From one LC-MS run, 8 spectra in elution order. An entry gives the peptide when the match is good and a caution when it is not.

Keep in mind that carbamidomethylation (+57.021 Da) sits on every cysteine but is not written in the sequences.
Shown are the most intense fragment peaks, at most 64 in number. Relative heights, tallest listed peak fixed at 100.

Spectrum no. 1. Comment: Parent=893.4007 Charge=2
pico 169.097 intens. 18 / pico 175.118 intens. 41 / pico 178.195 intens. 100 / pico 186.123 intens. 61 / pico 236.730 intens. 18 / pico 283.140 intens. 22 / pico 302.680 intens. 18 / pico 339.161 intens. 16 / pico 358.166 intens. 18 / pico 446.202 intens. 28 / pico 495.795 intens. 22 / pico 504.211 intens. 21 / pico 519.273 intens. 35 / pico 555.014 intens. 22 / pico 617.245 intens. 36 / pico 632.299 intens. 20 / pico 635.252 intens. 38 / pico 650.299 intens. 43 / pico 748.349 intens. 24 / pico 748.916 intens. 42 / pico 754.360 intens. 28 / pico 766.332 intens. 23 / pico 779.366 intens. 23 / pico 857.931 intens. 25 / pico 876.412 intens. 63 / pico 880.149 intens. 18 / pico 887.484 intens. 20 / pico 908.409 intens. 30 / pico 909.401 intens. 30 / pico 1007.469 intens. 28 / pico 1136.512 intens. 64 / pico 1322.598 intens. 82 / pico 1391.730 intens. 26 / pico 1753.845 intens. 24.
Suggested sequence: YDGKWEVEEMKES(fo)K
ID confidence: 85%
Alternative assignments: none of these (prob. 15%)
Chemical formula: C78H116N18O28S; Calculated mass: 1784.7927 Da; Explained intensity: 36%; Species: Homo sapiens; Residues the ladder does not order: Y1-D2, G3-K4, K11-K14
Assignments:
pico 169.097 intens. 18 "n/a" / pico 175.118 intens. 41 "n/a" / pico 178.195 intens. 100 "n/a" / pico 186.123 intens. 61 "n/a" / pico 236.730 intens. 18 "n/a" / pico 283.140 intens. 22 "n/a" / pico 302.680 intens. 18 "n/a" / pico 339.161 intens. 16 "n/a" / pico 358.166 intens. 18 "n/a" / pico 446.202 intens. 28 "b4-H2O" / pico 495.795 intens. 22 "n/a" / pico 504.211 intens. 21 "int MKES(fo)" / pico 519.273 intens. 35 "y4" / pico 555.014 intens. 22 "n/a" / pico 617.245 intens. 36 "n/a" / pico 632.299 intens. 20 "y5-H2O" / pico 635.252 intens. 38 "n/a" / pico 650.299 intens. 43 "b5" / pico 748.349 intens. 24 "n/a" / pico 748.916 intens. 42 "n/a" / pico 754.360 intens. 28 "y12++" / pico 766.332 intens. 23 "n/a" / pico 779.366 intens. 23 "y6" / pico 857.931 intens. 25 "n/a" / pico 876.412 intens. 63 "n/a" / pico 880.149 intens. 18 "n/a" / pico 887.484 intens. 20 "n/a" / pico 908.409 intens. 30 "y7" / pico 909.401 intens. 30 "n/a" / pico 1007.469 intens. 28 "y8" / pico 1136.512 intens. 64 "b9" / pico 1322.598 intens. 82 "y10" / pico 1391.730 intens. 26 "n/a" / pico 1753.845 intens. 24 "n/a".

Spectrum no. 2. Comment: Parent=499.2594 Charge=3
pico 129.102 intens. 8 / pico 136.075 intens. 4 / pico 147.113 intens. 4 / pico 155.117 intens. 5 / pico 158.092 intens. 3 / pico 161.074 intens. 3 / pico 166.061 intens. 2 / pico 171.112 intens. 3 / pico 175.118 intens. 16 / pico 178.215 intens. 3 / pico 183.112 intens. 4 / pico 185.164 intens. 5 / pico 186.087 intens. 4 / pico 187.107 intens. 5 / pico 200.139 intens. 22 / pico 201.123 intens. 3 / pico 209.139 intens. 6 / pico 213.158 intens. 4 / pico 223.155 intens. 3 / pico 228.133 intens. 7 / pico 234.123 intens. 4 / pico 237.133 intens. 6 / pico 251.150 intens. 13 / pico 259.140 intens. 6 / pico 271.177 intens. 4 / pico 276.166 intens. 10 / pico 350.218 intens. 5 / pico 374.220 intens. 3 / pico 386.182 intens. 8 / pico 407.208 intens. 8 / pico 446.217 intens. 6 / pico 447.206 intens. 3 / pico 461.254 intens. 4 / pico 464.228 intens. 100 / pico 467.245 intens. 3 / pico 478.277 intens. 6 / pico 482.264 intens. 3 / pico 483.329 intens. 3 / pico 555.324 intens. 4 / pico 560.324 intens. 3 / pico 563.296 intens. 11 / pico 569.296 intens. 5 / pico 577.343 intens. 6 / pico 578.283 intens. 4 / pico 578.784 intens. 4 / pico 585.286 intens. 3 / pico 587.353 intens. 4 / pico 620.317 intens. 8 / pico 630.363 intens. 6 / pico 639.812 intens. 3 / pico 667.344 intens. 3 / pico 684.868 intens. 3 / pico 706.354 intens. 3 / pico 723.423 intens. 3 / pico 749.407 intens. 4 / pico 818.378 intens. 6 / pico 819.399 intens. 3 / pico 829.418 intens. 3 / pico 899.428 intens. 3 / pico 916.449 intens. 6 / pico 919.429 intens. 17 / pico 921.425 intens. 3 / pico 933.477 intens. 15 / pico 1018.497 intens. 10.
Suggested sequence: NLLHVTD(-h2o)TGVGMTR
ID confidence: 60%
Alternative assignments: NLLHVTDT(-h2o)GVGMTR (prob. 25%); none of these (prob. 15%)
Positional isomers that this scan does not fully resolve.
Species: Homo sapiens
Assignments, taking the likeliest candidate:
pico 129.102 intens. 8 "n/a" / pico 136.075 intens. 4 "n/a" / pico 147.113 intens. 4 "n/a" / pico 155.117 intens. 5 "n/a" / pico 158.092 intens. 3 "y1-NH3" / pico 161.074 intens. 3 "n/a" / pico 166.061 intens. 2 "n/a" / pico 171.112 intens. 3 "n/a" / pico 175.118 intens. 16 "y1" / pico 178.215 intens. 3 "n/a" / pico 183.112 intens. 4 "int VT-H2O" / pico 185.164 intens. 5 "n/a" / pico 186.087 intens. 4 "n/a" / pico 187.107 intens. 5 "n/a" / pico 200.139 intens. 22 "a2" / pico 201.123 intens. 3 "int VT" / pico 209.139 intens. 6 "int HV-CO" / pico 213.158 intens. 4 "n/a" / pico 223.155 intens. 3 "int LH-CO" / pico 228.133 intens. 7 "b2" / pico 234.123 intens. 4 "n/a" / pico 237.133 intens. 6 "int HV" / pico 251.150 intens. 13 "int LH" / pico 259.140 intens. 6 "y2-NH3" / pico 271.177 intens. 4 "n/a" / pico 276.166 intens. 10 "y2" / pico 350.218 intens. 5 "int LHV" / pico 374.220 intens. 3 "n/a" / pico 386.182 intens. 8 "n/a" / pico 407.208 intens. 8 "y3" / pico 446.217 intens. 6 "y4-H2O" / pico 447.206 intens. 3 "y4-NH3" / pico 461.254 intens. 4 "b4-NH3" / pico 464.228 intens. 100 "y4" / pico 467.245 intens. 3 "b9++" / pico 478.277 intens. 6 "b4" / pico 482.264 intens. 3 "n/a" / pico 483.329 intens. 3 "n/a" / pico 555.324 intens. 4 "n/a" / pico 560.324 intens. 3 "b5-NH3" / pico 563.296 intens. 11 "y5" / pico 569.296 intens. 5 "n/a" / pico 577.343 intens. 6 "b5" / pico 578.283 intens. 4 "y11++" / pico 578.784 intens. 4 "y11++ 13C" / pico 585.286 intens. 3 "n/a" / pico 587.353 intens. 4 "n/a" / pico 620.317 intens. 8 "y6" / pico 630.363 intens. 6 "n/a" / pico 639.812 intens. 3 "n/a" / pico 667.344 intens. 3 "n/a" / pico 684.868 intens. 3 "n/a" / pico 706.354 intens. 3 "n/a" / pico 723.423 intens. 3 "n/a" / pico 749.407 intens. 4 "n/a" / pico 818.378 intens. 6 "y8" / pico 819.399 intens. 3 "n/a" / pico 829.418 intens. 3 "n/a" / pico 899.428 intens. 3 "n/a" / pico 916.449 intens. 6 "b9-NH3" / pico 919.429 intens. 17 "y9" / pico 921.425 intens. 3 "n/a" / pico 933.477 intens. 15 "b9" / pico 1018.497 intens. 10 "y10".

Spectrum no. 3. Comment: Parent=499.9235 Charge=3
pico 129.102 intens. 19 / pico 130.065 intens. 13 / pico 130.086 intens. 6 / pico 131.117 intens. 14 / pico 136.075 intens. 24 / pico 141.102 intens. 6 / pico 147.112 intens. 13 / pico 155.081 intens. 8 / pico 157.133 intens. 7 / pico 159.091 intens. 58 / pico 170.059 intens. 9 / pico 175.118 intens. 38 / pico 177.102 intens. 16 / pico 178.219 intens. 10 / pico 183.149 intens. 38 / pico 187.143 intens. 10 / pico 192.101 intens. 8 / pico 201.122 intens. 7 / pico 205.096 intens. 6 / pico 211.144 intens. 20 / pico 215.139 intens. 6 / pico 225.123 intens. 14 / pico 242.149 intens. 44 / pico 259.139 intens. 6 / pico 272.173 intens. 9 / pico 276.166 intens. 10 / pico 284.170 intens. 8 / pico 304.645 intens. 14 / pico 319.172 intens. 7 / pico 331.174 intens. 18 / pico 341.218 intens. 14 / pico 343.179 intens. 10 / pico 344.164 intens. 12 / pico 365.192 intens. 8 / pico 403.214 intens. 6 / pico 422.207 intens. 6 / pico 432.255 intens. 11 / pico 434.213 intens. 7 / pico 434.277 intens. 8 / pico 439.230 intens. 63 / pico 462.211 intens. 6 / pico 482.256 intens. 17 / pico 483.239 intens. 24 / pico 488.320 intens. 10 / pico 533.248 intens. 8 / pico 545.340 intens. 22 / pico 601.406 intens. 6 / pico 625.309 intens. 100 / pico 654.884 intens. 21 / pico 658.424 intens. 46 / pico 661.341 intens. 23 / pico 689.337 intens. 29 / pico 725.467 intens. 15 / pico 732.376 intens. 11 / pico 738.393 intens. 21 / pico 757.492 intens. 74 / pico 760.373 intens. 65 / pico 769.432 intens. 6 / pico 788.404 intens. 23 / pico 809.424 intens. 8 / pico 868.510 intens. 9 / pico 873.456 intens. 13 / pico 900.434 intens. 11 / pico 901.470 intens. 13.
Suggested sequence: NLHGD(-h2o)GIALWYTR
ID confidence: 85%
Alternative assignments: none of these (prob. 15%)
Chemical formula: C69H100N20O18; Calculated mass: 1496.7524 Da; Explained intensity: 45%; Species: Homo sapiens; Residues the ladder does not order: N1-H3, G4-I7
Assignments:
pico 129.102 intens. 19 "n/a" / pico 130.065 intens. 13 "n/a" / pico 130.086 intens. 6 "n/a" / pico 131.117 intens. 14 "n/a" / pico 136.075 intens. 24 "Y immonium" / pico 141.102 intens. 6 "n/a" / pico 147.112 intens. 13 "n/a" / pico 155.081 intens. 8 "n/a" / pico 157.133 intens. 7 "n/a" / pico 159.091 intens. 58 "W immonium" / pico 170.059 intens. 9 "n/a" / pico 175.118 intens. 38 "y1" / pico 177.102 intens. 16 "n/a" / pico 178.219 intens. 10 "n/a" / pico 183.149 intens. 38 "n/a" / pico 187.143 intens. 10 "n/a" / pico 192.101 intens. 8 "n/a" / pico 201.122 intens. 7 "n/a" / pico 205.096 intens. 6 "n/a" / pico 211.144 intens. 20 "n/a" / pico 215.139 intens. 6 "n/a" / pico 225.123 intens. 14 "n/a" / pico 242.149 intens. 44 "int GIA" / pico 259.139 intens. 6 "y2-NH3" / pico 272.173 intens. 9 "n/a" / pico 276.166 intens. 10 "y2" / pico 284.170 intens. 8 "n/a" / pico 304.645 intens. 14 "y4-NH3++" / pico 319.172 intens. 7 "n/a" / pico 331.174 intens. 18 "n/a" / pico 341.218 intens. 14 "n/a" / pico 343.179 intens. 10 "n/a" / pico 344.164 intens. 12 "n/a" / pico 365.192 intens. 8 "b3" / pico 403.214 intens. 6 "n/a" / pico 422.207 intens. 6 "n/a" / pico 432.255 intens. 11 "n/a" / pico 434.213 intens. 7 "n/a" / pico 434.277 intens. 8 "n/a" / pico 439.230 intens. 63 "y3" / pico 462.211 intens. 6 "n/a" / pico 482.256 intens. 17 "n/a" / pico 483.239 intens. 24 "n/a" / pico 488.320 intens. 10 "n/a" / pico 533.248 intens. 8 "n/a" / pico 545.340 intens. 22 "n/a" / pico 601.406 intens. 6 "n/a" / pico 625.309 intens. 100 "y4" / pico 654.884 intens. 21 "n/a" / pico 658.424 intens. 46 "n/a" / pico 661.341 intens. 23 "a7" / pico 689.337 intens. 29 "b7" / pico 725.467 intens. 15 "n/a" / pico 732.376 intens. 11 "a8" / pico 738.393 intens. 21 "y5" / pico 757.492 intens. 74 "n/a" / pico 760.373 intens. 65 "b8" / pico 769.432 intens. 6 "n/a" / pico 788.404 intens. 23 "n/a" / pico 809.424 intens. 8 "y6" / pico 868.510 intens. 9 "n/a" / pico 873.456 intens. 13 "b9" / pico 900.434 intens. 11 "n/a" / pico 901.470 intens. 13 "n/a".

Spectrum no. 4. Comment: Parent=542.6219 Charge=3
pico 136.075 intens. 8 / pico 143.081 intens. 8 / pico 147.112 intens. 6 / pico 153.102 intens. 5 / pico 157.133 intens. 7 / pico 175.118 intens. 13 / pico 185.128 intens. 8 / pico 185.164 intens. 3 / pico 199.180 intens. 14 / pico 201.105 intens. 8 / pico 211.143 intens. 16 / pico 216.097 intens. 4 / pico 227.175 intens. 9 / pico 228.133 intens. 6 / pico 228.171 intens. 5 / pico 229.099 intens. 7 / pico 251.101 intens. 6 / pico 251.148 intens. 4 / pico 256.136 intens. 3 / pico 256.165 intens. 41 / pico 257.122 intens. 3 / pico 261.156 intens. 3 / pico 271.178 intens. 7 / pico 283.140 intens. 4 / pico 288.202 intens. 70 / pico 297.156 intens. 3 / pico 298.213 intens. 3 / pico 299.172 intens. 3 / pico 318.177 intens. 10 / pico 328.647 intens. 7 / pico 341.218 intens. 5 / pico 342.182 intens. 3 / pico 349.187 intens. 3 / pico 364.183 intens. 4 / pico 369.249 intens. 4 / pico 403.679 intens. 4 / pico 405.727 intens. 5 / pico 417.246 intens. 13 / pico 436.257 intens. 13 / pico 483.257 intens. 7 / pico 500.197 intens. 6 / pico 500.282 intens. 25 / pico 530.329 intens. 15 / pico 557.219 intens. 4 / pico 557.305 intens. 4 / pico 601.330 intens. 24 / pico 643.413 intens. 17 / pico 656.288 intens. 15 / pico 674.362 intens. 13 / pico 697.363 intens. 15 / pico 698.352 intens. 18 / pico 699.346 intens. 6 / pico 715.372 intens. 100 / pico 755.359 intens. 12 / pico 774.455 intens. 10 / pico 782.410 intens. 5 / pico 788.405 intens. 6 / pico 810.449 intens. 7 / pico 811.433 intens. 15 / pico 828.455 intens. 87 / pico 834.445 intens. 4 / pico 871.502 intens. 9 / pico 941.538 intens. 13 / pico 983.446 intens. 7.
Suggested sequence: VKDTD(-h2o)DVPMILVGNK
ID confidence: 25%
Alternative assignments: VKD(-h2o)TDDVPMILVGNK (prob. 25%); VKDTDD(-h2o)VPMILVGNK (prob. 25%); VKDT(-h2o)DDVPMILVGNK (prob. 10%)
Positional isomers that this scan does not fully resolve.
Assignments, taking the likeliest candidate:
pico 136.075 intens. 8 "n/a" / pico 143.081 intens. 8 "n/a" / pico 147.112 intens. 6 "y1" / pico 153.102 intens. 5 "n/a" / pico 157.133 intens. 7 "n/a" / pico 175.118 intens. 13 "n/a" / pico 185.128 intens. 8 "n/a" / pico 185.164 intens. 3 "n/a" / pico 199.180 intens. 14 "n/a" / pico 201.105 intens. 8 "n/a" / pico 211.143 intens. 16 "b2-NH3" / pico 216.097 intens. 4 "n/a" / pico 227.175 intens. 9 "n/a" / pico 228.133 intens. 6 "n/a" / pico 228.171 intens. 5 "b2" / pico 229.099 intens. 7 "n/a" / pico 251.101 intens. 6 "n/a" / pico 251.148 intens. 4 "n/a" / pico 256.136 intens. 3 "n/a" / pico 256.165 intens. 41 "n/a" / pico 257.122 intens. 3 "n/a" / pico 261.156 intens. 3 "y2" / pico 271.178 intens. 7 "n/a" / pico 283.140 intens. 4 "n/a" / pico 288.202 intens. 70 "n/a" / pico 297.156 intens. 3 "n/a" / pico 298.213 intens. 3 "n/a" / pico 299.172 intens. 3 "n/a" / pico 318.177 intens. 10 "y3" / pico 328.647 intens. 7 "b6++" / pico 341.218 intens. 5 "n/a" / pico 342.182 intens. 3 "int PMI" / pico 349.187 intens. 3 "n/a" / pico 364.183 intens. 4 "n/a" / pico 369.249 intens. 4 "n/a" / pico 403.679 intens. 4 "n/a" / pico 405.727 intens. 5 "n/a" / pico 417.246 intens. 13 "y4" / pico 436.257 intens. 13 "y8++" / pico 483.257 intens. 7 "n/a" / pico 500.197 intens. 6 "n/a" / pico 500.282 intens. 25 "n/a" / pico 530.329 intens. 15 "y5" / pico 557.219 intens. 4 "n/a" / pico 557.305 intens. 4 "n/a" / pico 601.330 intens. 24 "n/a" / pico 643.413 intens. 17 "y6" / pico 656.288 intens. 15 "b6" / pico 674.362 intens. 13 "n/a" / pico 697.363 intens. 15 "n/a" / pico 698.352 intens. 18 "n/a" / pico 699.346 intens. 6 "n/a" / pico 715.372 intens. 100 "n/a" / pico 755.359 intens. 12 "b7" / pico 774.455 intens. 10 "y7" / pico 782.410 intens. 5 "n/a" / pico 788.405 intens. 6 "n/a" / pico 810.449 intens. 7 "n/a" / pico 811.433 intens. 15 "n/a" / pico 828.455 intens. 87 "n/a" / pico 834.445 intens. 4 "n/a" / pico 871.502 intens. 9 "y8" / pico 941.538 intens. 13 "n/a" / pico 983.446 intens. 7 "b9".

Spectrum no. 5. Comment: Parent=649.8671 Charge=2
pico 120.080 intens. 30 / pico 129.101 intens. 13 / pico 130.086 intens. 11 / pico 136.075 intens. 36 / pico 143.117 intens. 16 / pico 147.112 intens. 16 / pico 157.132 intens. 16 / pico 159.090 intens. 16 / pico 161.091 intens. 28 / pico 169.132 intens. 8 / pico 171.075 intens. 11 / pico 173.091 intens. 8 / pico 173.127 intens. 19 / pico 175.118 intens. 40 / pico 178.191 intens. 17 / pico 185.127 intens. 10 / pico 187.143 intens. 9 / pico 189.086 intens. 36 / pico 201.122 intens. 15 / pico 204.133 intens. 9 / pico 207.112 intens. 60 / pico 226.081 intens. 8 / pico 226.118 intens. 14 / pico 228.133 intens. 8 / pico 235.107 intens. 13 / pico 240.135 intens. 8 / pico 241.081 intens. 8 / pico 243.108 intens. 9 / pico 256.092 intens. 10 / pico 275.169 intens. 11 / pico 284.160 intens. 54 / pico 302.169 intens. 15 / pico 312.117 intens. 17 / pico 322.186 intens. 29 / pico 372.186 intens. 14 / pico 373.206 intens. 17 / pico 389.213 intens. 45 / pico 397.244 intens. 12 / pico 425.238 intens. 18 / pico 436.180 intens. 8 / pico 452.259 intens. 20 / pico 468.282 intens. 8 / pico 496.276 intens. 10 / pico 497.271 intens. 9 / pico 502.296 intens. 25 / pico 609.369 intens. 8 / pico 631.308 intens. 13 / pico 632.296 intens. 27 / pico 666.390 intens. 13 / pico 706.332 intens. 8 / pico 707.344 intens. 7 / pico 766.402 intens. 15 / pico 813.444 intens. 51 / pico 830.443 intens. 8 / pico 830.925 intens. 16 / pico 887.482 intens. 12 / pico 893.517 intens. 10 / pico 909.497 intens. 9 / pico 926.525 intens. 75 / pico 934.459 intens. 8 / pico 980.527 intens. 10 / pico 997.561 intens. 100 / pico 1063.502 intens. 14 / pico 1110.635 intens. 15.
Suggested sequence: TSIAID(-h2o)TIINQK
ID confidence: 65%
Alternative assignments: TSIAIDT(-h2o)IINQK (prob. 25%)
Positional isomers that this scan does not fully resolve.
Species: Homo sapiens
Assignments, taking the likeliest candidate:
pico 120.080 intens. 30 "n/a" / pico 129.101 intens. 13 "y1-H2O" / pico 130.086 intens. 11 "y1-NH3" / pico 136.075 intens. 36 "n/a" / pico 143.117 intens. 16 "n/a" / pico 147.112 intens. 16 "y1" / pico 157.132 intens. 16 "int IA-CO" / pico 159.090 intens. 16 "n/a" / pico 161.091 intens. 28 "a2" / pico 169.132 intens. 8 "n/a" / pico 171.075 intens. 11 "b2-H2O" / pico 173.091 intens. 8 "n/a" / pico 173.127 intens. 19 "int SI-CO" / pico 175.118 intens. 40 "n/a" / pico 178.191 intens. 17 "n/a" / pico 185.127 intens. 10 "int IA" / pico 187.143 intens. 9 "n/a" / pico 189.086 intens. 36 "b2" / pico 201.122 intens. 15 "int SI" / pico 204.133 intens. 9 "n/a" / pico 207.112 intens. 60 "n/a" / pico 226.081 intens. 8 "n/a" / pico 226.118 intens. 14 "n/a" / pico 228.133 intens. 8 "int IN" / pico 235.107 intens. 13 "n/a" / pico 240.135 intens. 8 "n/a" / pico 241.081 intens. 8 "n/a" / pico 243.108 intens. 9 "int NQ" / pico 256.092 intens. 10 "n/a" / pico 275.169 intens. 11 "y2" / pico 284.160 intens. 54 "b3-H2O" / pico 302.169 intens. 15 "b3" / pico 312.117 intens. 17 "n/a" / pico 322.186 intens. 29 "n/a" / pico 372.186 intens. 14 "y3-NH3" / pico 373.206 intens. 17 "b4" / pico 389.213 intens. 45 "y3" / pico 397.244 intens. 12 "n/a" / pico 425.238 intens. 18 "int ID(-h2o)TI" / pico 436.180 intens. 8 "n/a" / pico 452.259 intens. 20 "n/a" / pico 468.282 intens. 8 "b5-H2O" / pico 496.276 intens. 10 "n/a" / pico 497.271 intens. 9 "n/a" / pico 502.296 intens. 25 "y4" / pico 609.369 intens. 8 "n/a" / pico 631.308 intens. 13 "n/a" / pico 632.296 intens. 27 "n/a" / pico 666.390 intens. 13 "n/a" / pico 706.332 intens. 8 "n/a" / pico 707.344 intens. 7 "n/a" / pico 766.402 intens. 15 "n/a" / pico 813.444 intens. 51 "y7" / pico 830.443 intens. 8 "n/a" / pico 830.925 intens. 16 "n/a" / pico 887.482 intens. 12 "n/a" / pico 893.517 intens. 10 "n/a" / pico 909.497 intens. 9 "y8-NH3" / pico 926.525 intens. 75 "y8" / pico 934.459 intens. 8 "n/a" / pico 980.527 intens. 10 "y9-NH3" / pico 997.561 intens. 100 "y9" / pico 1063.502 intens. 14 "n/a" / pico 1110.635 intens. 15 "y10".

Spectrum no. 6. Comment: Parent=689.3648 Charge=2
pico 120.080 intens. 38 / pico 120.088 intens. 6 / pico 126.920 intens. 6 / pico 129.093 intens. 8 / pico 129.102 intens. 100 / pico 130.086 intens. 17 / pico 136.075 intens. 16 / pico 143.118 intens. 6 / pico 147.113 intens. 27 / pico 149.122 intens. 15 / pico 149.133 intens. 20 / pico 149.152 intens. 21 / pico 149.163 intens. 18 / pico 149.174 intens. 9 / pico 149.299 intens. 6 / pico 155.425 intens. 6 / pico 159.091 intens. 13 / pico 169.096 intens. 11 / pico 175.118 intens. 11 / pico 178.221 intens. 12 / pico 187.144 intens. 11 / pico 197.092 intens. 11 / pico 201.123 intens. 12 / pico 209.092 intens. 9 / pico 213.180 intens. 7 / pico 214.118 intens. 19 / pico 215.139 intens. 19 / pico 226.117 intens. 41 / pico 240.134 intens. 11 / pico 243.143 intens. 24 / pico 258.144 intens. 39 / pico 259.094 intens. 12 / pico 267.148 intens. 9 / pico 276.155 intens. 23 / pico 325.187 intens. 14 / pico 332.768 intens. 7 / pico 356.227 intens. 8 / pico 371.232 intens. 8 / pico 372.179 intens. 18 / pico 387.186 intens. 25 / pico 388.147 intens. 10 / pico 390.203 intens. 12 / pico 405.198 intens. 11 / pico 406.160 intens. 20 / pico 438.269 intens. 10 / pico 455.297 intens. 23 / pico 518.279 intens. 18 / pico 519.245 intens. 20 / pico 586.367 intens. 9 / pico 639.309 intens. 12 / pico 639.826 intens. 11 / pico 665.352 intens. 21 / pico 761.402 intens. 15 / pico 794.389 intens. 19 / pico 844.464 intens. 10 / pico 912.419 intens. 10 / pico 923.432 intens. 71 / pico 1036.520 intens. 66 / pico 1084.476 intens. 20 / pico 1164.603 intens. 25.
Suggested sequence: VNKIEEFLEEK
ID confidence: 99%
Chemical formula: C62H100N14O21; Calculated mass: 1376.7187 Da; Explained intensity: 63%; Species: Homo sapiens; Residues the ladder does not order: none
Assignments:
pico 120.080 intens. 38 "F immonium" / pico 120.088 intens. 6 "n/a" / pico 126.920 intens. 6 "n/a" / pico 129.093 intens. 8 "n/a" / pico 129.102 intens. 100 "y1-H2O" / pico 130.086 intens. 17 "y1-NH3" / pico 136.075 intens. 16 "n/a" / pico 143.118 intens. 6 "n/a" / pico 147.113 intens. 27 "y1" / pico 149.122 intens. 15 "n/a" / pico 149.133 intens. 20 "n/a" / pico 149.152 intens. 21 "n/a" / pico 149.163 intens. 18 "n/a" / pico 149.174 intens. 9 "n/a" / pico 149.299 intens. 6 "n/a" / pico 155.425 intens. 6 "n/a" / pico 159.091 intens. 13 "n/a" / pico 169.096 intens. 11 "n/a" / pico 175.118 intens. 11 "n/a" / pico 178.221 intens. 12 "n/a" / pico 187.144 intens. 11 "n/a" / pico 197.092 intens. 11 "b2-NH3" / pico 201.123 intens. 12 "n/a" / pico 209.092 intens. 9 "n/a" / pico 213.180 intens. 7 "n/a" / pico 214.118 intens. 19 "b2" / pico 215.139 intens. 19 "n/a" / pico 226.117 intens. 41 "n/a" / pico 240.134 intens. 11 "n/a" / pico 243.143 intens. 24 "int NK" / pico 258.144 intens. 39 "y2-H2O" / pico 259.094 intens. 12 "int EE" / pico 267.148 intens. 9 "n/a" / pico 276.155 intens. 23 "y2" / pico 325.187 intens. 14 "b3-NH3" / pico 332.768 intens. 7 "n/a" / pico 356.227 intens. 8 "int NKI" / pico 371.232 intens. 8 "n/a" / pico 372.179 intens. 18 "n/a" / pico 387.186 intens. 25 "y3-H2O" / pico 388.147 intens. 10 "int EEF-H2O" / pico 390.203 intens. 12 "int EFL" / pico 405.198 intens. 11 "y3" / pico 406.160 intens. 20 "int EEF" / pico 438.269 intens. 10 "b4-NH3" / pico 455.297 intens. 23 "b4" / pico 518.279 intens. 18 "y4" / pico 519.245 intens. 20 "int IEEF" / pico 586.367 intens. 9 "n/a" / pico 639.309 intens. 12 "n/a" / pico 639.826 intens. 11 "y10++" / pico 665.352 intens. 21 "y5" / pico 761.402 intens. 15 "n/a" / pico 794.389 intens. 19 "y6" / pico 844.464 intens. 10 "n/a" / pico 912.419 intens. 10 "n/a" / pico 923.432 intens. 71 "y7" / pico 1036.520 intens. 66 "y8" / pico 1084.476 intens. 20 "n/a" / pico 1164.603 intens. 25 "y9".

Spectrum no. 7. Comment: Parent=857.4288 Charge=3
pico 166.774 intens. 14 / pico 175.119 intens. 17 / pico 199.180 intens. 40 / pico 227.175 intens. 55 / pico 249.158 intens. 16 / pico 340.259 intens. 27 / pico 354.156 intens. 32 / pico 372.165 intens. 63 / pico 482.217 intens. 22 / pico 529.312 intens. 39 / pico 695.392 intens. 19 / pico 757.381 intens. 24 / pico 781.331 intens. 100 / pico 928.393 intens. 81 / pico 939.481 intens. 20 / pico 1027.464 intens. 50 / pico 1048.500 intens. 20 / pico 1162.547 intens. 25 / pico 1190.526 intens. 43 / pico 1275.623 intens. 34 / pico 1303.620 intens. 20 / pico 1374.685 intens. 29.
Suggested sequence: SFHPLITKDEVLYVFPSDFCR
ID confidence: 90%
Chemical formula: C120H176N28O33S; Calculated mass: 2569.2675 Da; Explained intensity: 69%; Species: Homo sapiens; Residues the ladder does not order: S1-H3, P4-I6, T7-V11, P16-D18, F19-C20
Assignments:
pico 166.774 intens. 14 "n/a" / pico 175.119 intens. 17 "y1" / pico 199.180 intens. 40 "int LI-CO" / pico 227.175 intens. 55 "int LI" / pico 249.158 intens. 16 "n/a" / pico 340.259 intens. 27 "n/a" / pico 354.156 intens. 32 "b3-H2O" / pico 372.165 intens. 63 "b3" / pico 482.217 intens. 22 "y3" / pico 529.312 intens. 39 "n/a" / pico 695.392 intens. 19 "b6" / pico 757.381 intens. 24 "n/a" / pico 781.331 intens. 100 "y6" / pico 928.393 intens. 81 "y7" / pico 939.481 intens. 20 "n/a" / pico 1027.464 intens. 50 "y8" / pico 1048.500 intens. 20 "n/a" / pico 1162.547 intens. 25 "n/a" / pico 1190.526 intens. 43 "y9" / pico 1275.623 intens. 34 "n/a" / pico 1303.620 intens. 20 "y10" / pico 1374.685 intens. 29 "n/a".

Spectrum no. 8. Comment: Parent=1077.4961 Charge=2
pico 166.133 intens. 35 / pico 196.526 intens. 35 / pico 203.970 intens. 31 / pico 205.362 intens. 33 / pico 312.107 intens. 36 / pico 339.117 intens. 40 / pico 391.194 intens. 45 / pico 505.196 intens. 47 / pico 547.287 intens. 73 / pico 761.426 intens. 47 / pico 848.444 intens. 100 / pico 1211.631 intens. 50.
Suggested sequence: FADDTYTESYISTIGVD(-h2o)FK
ID confidence: 35%
Alternative assignments: none of these (prob. 65%)
Assignments:
pico 166.133 intens. 35 "n/a" / pico 196.526 intens. 35 "n/a" / pico 203.970 intens. 31 "n/a" / pico 205.362 intens. 33 "n/a" / pico 312.107 intens. 36 "n/a" / pico 339.117 intens. 40 "n/a" / pico 391.194 intens. 45 "y3" / pico 505.196 intens. 47 "n/a" / pico 547.287 intens. 73 "y5" / pico 761.426 intens. 47 "y7" / pico 848.444 intens. 100 "y8" / pico 1211.631 intens. 50 "y11".

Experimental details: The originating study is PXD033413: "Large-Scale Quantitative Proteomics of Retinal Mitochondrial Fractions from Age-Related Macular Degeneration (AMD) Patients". Origin (species): Homo sapiens. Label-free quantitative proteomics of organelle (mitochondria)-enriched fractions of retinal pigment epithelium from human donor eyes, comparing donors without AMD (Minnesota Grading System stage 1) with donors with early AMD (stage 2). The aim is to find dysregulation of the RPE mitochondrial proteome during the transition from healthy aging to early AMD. Experimental condition: material: retinal pigment epithelium, organelle-enriched fraction; clinical group: early AMD (Minnesota Grading System stage 2). Protein cleavage by trypsin. The data come from Orbitrap Fusion Lumos.